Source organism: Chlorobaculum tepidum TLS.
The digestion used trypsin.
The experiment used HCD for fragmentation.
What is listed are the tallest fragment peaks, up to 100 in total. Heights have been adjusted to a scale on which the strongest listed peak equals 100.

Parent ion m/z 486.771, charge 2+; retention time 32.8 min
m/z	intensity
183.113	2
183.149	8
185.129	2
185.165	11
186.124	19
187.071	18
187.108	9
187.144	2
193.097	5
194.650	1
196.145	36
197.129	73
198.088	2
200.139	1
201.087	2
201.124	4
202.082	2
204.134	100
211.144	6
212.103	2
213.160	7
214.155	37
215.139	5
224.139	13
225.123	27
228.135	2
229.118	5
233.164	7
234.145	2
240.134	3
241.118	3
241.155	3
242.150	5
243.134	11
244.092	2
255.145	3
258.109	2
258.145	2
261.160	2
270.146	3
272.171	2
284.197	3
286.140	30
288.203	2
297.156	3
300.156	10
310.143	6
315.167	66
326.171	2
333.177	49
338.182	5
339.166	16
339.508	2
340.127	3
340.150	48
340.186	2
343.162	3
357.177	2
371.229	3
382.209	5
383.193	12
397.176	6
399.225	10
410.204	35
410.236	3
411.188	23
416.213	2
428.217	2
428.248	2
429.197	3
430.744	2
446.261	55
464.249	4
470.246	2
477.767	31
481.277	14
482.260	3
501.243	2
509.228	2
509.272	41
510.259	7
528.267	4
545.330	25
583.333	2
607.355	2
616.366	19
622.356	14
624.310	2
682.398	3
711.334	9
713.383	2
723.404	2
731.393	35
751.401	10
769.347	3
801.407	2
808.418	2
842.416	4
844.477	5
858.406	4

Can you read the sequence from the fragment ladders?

The precursor sits at m/z 486.771 with charge 2+, so the neutral mass is 971.527 Da.

y series read C-terminus first; origin at water plus a proton (19.018):
y2 204.134: +185.116 = a gap (could be G + K, in either order)
y3 333.177: +129.043 = E
y4 446.261: +113.084 = L/I
y5 545.330: +99.069 = V
y6 616.366: +71.036 = A
y7 731.393: +115.027 = D
y8 844.477: +113.084 = L/I
Spacing between the final y ion and MH+: 128.06 = Q

b ions read from the N-terminal end; the starting point is a proton (1.007):
b2 242.150: +241.143 = a gap (could be L/I + Q, in either order)
b3 357.177: +115.027 = D
b4 428.217: +71.040 = A

So far the sequence reads QLDAVLE{185.116}, with masses in place of the unread parts. Leu and Ile weigh the same, so both are written L.

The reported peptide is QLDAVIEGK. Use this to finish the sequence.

The gap of 185.116 is GK, calculated 185.116.
Calculated mass 971.529 Da; observed 971.527 Da.

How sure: 0.99
Annotated peaks: int(VI-CO) = 185.165, y2-H2O = 186.124, int(DA) = 187.071, y2-NH3 = 187.108, int(LD-CO) = 201.124, y2 = 204.134, int(VI) = 213.160, a2 = 214.155, int(IE-CO) = 215.139, b2-H2O = 224.139, b2-NH3 = 225.123, int(LD) = 229.118, b2 = 242.150, int(IE) = 243.134, int(AVI) = 284.197, int(DAV) = 286.140, int(LDA) = 300.156, y3-H2O = 315.167, y3 = 333.177, b3-H2O = 339.166, b3-NH3 = 340.150, b3 = 357.177, int(LDAV) = 399.225, b4-H2O = 410.204, b4-NH3 = 411.188, b4 = 428.217, y4-H2O = 428.248, y4 = 446.261, precursor-H2O²⁺ = 477.767, b5-H2O = 509.272, b5-NH3 = 510.259, y5 = 545.330, y6 = 616.366, b6-H2O = 622.356, y7-H2O = 713.383, y7 = 731.393, b7-H2O = 751.401, b8-H2O = 808.418, y8 = 844.477